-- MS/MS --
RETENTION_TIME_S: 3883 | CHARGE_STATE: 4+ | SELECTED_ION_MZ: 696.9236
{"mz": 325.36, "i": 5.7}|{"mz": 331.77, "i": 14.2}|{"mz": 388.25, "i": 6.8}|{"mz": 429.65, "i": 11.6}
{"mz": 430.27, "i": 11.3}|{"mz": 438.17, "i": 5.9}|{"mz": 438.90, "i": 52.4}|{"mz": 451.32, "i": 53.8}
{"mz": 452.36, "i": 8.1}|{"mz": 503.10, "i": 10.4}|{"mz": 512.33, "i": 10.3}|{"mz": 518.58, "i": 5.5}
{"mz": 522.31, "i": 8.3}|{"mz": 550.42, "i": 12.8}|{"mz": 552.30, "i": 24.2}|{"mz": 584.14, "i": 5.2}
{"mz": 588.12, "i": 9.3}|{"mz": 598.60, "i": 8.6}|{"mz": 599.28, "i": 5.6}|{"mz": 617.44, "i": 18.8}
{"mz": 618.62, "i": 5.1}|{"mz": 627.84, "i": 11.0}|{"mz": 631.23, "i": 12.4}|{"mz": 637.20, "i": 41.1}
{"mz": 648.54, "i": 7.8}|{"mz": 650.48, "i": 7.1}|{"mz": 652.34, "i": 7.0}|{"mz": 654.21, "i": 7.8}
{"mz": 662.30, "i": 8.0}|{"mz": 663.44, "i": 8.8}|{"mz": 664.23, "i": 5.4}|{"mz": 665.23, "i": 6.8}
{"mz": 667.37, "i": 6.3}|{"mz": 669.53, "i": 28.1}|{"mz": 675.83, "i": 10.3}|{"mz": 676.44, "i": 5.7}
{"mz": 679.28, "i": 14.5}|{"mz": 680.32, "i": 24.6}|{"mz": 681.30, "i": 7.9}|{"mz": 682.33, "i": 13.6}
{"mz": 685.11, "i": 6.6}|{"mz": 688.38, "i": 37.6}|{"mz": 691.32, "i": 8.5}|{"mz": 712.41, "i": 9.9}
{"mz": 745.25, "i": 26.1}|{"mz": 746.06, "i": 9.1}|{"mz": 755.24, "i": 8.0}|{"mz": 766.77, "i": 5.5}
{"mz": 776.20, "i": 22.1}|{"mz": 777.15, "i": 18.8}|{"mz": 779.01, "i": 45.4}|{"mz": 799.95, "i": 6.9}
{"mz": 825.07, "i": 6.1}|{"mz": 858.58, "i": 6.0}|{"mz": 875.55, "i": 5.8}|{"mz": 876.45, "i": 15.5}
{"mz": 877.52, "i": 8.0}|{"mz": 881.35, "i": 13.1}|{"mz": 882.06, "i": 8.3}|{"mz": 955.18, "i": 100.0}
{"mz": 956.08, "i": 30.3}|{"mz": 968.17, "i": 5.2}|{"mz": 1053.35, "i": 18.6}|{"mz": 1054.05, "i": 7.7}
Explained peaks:
- 451.32: y1 +K[TMTpro]
- 552.30: y2 +T
- 680.32: y3 +Q
- 876.45: y5 +PV
- 438.90: y5++
- 617.44: y8++ +PLF
- 825.07: b9++
- 881.35: b10++ +L
- 955.18: b11++ +F
- 637.20: b11+++
- 1053.35: b13++ +PV
- 779.01: b15+++ +QT
- 662.30: y3-H2O or b6++
- 452.36: y1 isotope
- 681.30: y3 isotope
- 877.52: y5 isotope
Candidates:
- TLK[TMTpro]K[TMTpro]DEDIPLFPVQTK[TMTpro]: 99%
Calculated mass: 2783.6619 Da; Matched intensity: 47%; Bond coverage: 7 of 15; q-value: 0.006; Protein: ATP-dependent RNA helicase DDX24 (DDX24, Q9GZR7)

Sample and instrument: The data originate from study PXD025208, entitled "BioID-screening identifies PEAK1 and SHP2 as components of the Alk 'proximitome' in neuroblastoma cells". Organism of origin: Homo sapiens. Experimental condition: strain: neuroblastoma cell line expressing inducible ALK-BirA*; material: cells; extract: streptavidin pull-down of biotinylated proteins. Proteins were subjected to digestion with trypsin. Fragmentation was carried out by CID, with Orbitrap Fusion Lumos as the instrument. Low-resolution MS/MS; allow 0.5 m/z on fragment masses.